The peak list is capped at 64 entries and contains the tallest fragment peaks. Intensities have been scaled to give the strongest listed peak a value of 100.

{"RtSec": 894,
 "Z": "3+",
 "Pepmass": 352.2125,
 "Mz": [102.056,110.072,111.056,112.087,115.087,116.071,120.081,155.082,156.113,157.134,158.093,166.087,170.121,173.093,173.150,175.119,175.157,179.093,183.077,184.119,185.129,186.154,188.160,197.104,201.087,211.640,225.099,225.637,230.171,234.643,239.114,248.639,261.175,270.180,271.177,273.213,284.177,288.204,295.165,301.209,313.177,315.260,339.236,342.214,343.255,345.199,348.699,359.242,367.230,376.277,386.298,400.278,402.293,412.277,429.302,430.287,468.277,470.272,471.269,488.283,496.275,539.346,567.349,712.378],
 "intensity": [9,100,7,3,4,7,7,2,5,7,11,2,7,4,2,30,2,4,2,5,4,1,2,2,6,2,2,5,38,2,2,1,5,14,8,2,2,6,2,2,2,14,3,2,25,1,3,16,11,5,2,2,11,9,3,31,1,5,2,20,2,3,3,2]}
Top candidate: (+229.16)-LSHEALR
Estimated confidence: 0.99
Molecular formula: C43[13C]4H80N13[15N]O13
Calculated monoisotopic mass: 1053.6134 Da
Mass error: +2.2 ppm
Intensity explained: 75%
Bonds covered: 6 of 6
Precursor neutral mass: 1053.616 Da
Order not fixed by the main ion series: none
Fragment annotation:
* 102.056 = imm E
* 110.072 = imm H
* 112.087 = imm R-NH3
* 157.134 = internal-AL-CO
* 158.093 = y1-NH3+
* 173.093 = internal-EA-CO
* 175.119 = y1+
* 183.077 = internal-EA-H2O
* 185.129 = internal-AL
* 197.104 = internal-SH-CO
* 201.087 = internal-EA
* 225.099 = internal-SH
* 230.171 = intact tag
* 271.177 = y2-NH3+
* 284.177 = b3++
* 288.204 = y2+
* 313.177 = y5++
* 315.260 = a1+
* 342.214 = y3-NH3+
* 343.255 = b1+
* 348.699 = b4++
* 359.242 = y3+
* 402.293 = a2+
* 412.277 = b2-H2O+
* 430.287 = b2+
* 470.272 = y4-H2O+
* 488.283 = y4+
* 539.346 = a3+
* 567.349 = b3+
* 712.378 = y6+

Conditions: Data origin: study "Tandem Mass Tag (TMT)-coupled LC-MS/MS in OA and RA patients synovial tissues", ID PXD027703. Sample organism: Homo sapiens. enzyme=trypsin. These are HCD spectra acquired on Q Exactive.